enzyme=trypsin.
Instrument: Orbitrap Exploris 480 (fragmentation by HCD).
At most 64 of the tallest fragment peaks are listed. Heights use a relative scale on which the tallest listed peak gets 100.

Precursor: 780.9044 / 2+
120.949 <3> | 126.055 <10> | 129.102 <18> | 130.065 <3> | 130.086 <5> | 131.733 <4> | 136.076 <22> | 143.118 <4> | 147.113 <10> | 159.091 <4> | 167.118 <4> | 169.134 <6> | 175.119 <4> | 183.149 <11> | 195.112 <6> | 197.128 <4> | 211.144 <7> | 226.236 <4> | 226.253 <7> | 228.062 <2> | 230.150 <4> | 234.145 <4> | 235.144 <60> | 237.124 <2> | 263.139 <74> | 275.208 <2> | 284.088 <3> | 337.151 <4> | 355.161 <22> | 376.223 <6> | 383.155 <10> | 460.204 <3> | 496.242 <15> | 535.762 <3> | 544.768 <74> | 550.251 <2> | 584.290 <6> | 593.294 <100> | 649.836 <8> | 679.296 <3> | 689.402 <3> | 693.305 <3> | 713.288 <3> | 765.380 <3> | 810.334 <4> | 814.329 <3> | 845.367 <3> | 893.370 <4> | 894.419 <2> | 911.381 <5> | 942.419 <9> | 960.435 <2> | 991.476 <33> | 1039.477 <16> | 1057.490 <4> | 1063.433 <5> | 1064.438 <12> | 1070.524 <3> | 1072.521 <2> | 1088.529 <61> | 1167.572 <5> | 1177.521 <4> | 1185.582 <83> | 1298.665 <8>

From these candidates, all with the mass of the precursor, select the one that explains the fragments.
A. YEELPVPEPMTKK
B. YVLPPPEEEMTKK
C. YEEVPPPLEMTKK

YVLPPPEEEMTKK, labeled B. The b and y ion matches total 2 for A, 14 for B and 2 for C.

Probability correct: 99%
Peak labels:
| m/z | ion |
|---|---|
| 129.102 | y1-H2O |
| 130.086 | y1-NH3 |
| 136.076 | Imm-Y |
| 147.113 | y1 |
| 167.118 | internal PP-CO |
| 183.149 | internal LP-CO |
| 195.112 | internal PP |
| 211.144 | internal LP |
| 230.150 | internal TK |
| 235.144 | a2 |
| 263.139 | b2 |
| 275.208 | y2 |
| 376.223 | b3 |
| 496.242 | y8++ |
| 535.762 | y9-H2O++ |
| 544.768 | y9++ |
| 550.251 | internal PPPEE |
| 584.290 | y10-H2O++ |
| 593.294 | y10++ |
| 649.836 | y11++ |
| 679.296 | internal PPPEEE |
| 765.380 | y6 |
| 894.419 | y7 |
| 991.476 | y8 |
| 1070.524 | y9-H2O |
| 1088.529 | y9 |
| 1167.572 | y10-H2O |
| 1185.582 | y10 |
| 1298.665 | y11 |